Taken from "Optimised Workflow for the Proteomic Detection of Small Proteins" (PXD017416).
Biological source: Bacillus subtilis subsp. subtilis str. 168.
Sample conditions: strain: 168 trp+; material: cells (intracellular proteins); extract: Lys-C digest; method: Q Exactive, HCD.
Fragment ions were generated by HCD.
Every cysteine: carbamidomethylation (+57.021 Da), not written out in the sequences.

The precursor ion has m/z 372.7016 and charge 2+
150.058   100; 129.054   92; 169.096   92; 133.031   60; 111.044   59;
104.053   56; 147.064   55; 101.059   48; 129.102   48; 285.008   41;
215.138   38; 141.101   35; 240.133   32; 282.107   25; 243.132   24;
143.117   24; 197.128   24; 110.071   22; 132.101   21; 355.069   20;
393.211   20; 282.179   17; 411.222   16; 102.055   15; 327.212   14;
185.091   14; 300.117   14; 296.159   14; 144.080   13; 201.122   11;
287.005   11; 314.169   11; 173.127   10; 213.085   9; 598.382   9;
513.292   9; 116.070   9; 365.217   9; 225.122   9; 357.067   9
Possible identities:
#1 EIAPALM (confidence 90%)
Modifications: none
Monoisotopic mass: 743.3888 Da
Share of listed intensity explained: 30%
Bond coverage: 4 of 6
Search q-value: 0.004
Species: Bacillus subtilis
Fragment matches: [(150.058, "y1+"), (243.132, "b2+"), (314.169, "b3+"), (411.222, "b4+"), (225.122, "b2-H2O+"), (296.159, "b3-H2O+"), (393.211, "b4-H2O+"), (102.055, "a1+"), (215.138, "a2+"), (240.133, "int. APA"), (282.179, "int. IAP"), (104.053, "imm(M)")]